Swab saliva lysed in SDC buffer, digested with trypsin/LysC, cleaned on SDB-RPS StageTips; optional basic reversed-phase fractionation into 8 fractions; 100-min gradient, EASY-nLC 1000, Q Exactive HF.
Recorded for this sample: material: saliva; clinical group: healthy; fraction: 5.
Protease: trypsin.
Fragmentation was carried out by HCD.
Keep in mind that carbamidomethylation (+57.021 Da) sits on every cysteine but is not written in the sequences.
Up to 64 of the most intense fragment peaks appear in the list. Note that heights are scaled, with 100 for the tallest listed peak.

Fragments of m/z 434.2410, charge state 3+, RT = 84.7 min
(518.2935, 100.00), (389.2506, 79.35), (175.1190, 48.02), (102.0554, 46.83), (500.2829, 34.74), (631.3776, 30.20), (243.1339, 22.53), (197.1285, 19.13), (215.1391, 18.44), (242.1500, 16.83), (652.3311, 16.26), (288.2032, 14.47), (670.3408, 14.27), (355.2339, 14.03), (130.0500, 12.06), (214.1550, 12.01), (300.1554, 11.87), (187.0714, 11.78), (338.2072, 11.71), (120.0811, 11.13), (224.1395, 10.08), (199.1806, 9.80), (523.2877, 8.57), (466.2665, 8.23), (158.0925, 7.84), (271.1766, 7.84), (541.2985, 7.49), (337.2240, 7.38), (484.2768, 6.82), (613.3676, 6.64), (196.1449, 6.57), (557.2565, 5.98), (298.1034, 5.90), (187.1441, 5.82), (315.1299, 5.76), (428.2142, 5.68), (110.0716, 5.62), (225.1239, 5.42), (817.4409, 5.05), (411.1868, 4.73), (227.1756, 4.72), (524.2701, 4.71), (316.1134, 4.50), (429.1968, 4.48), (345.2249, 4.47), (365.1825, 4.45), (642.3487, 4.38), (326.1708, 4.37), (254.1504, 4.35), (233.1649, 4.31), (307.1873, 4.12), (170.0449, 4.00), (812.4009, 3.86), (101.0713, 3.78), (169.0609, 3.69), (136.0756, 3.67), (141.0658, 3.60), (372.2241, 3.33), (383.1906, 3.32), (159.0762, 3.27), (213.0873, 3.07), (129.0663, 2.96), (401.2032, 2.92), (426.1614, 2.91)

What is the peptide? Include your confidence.
#1 QLLEGELETLR | 0.99

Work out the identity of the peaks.
518.2935 → y4
389.2506 → y3
175.1190 → y1
102.0554 → Imm-E
500.2829 → y4-H2O
631.3776 → y5
243.1339 → internal LE
197.1285 → internal TL-H2O
215.1391 → internal TL
242.1500 → b2
652.3311 → b6-H2O
288.2032 → y2
670.3408 → b6
355.2339 → b3
214.1550 → a2
300.1554 → internal LEG
187.0714 → internal EG
338.2072 → b3-NH3
224.1395 → b2-H2O
199.1806 → internal LL-CO
523.2877 → b5-H2O
466.2665 → b4-H2O
158.0925 → y1-NH3
271.1766 → y2-NH3
541.2985 → b5
337.2240 → b3-H2O
484.2768 → b4
613.3676 → y5-H2O
298.1034 → internal EGE-H2O
187.1441 → internal TL-CO
225.1239 → b2-NH3
817.4409 → y7
227.1756 → internal LL
524.2701 → b5-NH3
316.1134 → internal EGE
429.1968 → internal LEGE
642.3487 → a6
307.1873 → y5-H2O²⁺
101.0713 → a1
169.0609 → internal EG-H2O
372.2241 → y3-NH3
159.0762 → internal EG-CO

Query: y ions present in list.
y1, y2, y3, y4, y5 and y7.

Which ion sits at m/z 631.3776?
m/z 631.3776 is y5: the last 5 residues (LETLR), charge 1+.

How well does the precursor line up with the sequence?
From the calculated m/z, 434.2418, an error of -1.7 ppm follows.